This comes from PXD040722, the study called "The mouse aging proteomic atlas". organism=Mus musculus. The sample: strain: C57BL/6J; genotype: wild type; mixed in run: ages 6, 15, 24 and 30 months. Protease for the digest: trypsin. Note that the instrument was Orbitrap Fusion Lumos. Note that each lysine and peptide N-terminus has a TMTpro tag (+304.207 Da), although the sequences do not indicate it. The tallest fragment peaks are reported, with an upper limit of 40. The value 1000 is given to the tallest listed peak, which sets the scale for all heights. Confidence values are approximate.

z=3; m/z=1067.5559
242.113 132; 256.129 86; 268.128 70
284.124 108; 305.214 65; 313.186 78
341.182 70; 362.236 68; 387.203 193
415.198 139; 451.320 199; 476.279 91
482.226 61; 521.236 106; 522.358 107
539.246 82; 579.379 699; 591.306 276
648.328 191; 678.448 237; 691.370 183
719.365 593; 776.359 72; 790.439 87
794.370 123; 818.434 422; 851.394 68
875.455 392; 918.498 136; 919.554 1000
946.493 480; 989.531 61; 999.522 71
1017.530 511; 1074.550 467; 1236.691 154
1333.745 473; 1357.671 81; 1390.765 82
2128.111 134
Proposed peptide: GNDGAVGAAGP(+15.99)P(+15.99)GPTGPTGPP(+15.99)GFP(+15.99)GAVGAK
Est. probability: 60%
Alternative assignments: GNDGAVGAAGPP(+15.99)GP(+15.99)TGPTGPP(+15.99)GFP(+15.99)GAVGAK (5%); GNDGAVGAAGPP(+15.99)GPTGP(+15.99)TGPP(+15.99)GFP(+15.99)GAVGAK (5%); anything else (30%)
Neutral mass: 3199.646 Da
Labelled peaks (first sequence):
y7	919.55
y3	579.38
b5	719.37
b9	1017.53
b8	946.49
y11	1333.75
b10	1074.55
b6	818.43
b7	875.46
b3	591.31
y4	678.45
y1	451.32
b4	648.33
a5	691.37
y10	1236.69
int(PP(+15.99)GF)	415.20
a8	918.50
int(AGP(+15.99))	242.11
int(GP(+15.99)P(+15.99))	284.12
y2	522.36
b2	476.28
a6	790.44
int(GPT)	256.13
int(P(+15.99)P(+15.99)GPTG)	539.25
y12	1390.77
b13	1357.67
b9-H2O	999.52
int(P(+15.99)GAV)	341.18
int(P(+15.99)GP)	268.13
b1	362.24
whole tag	305.21
a9	989.53
int(P(+15.99)P(+15.99)GPT)	482.23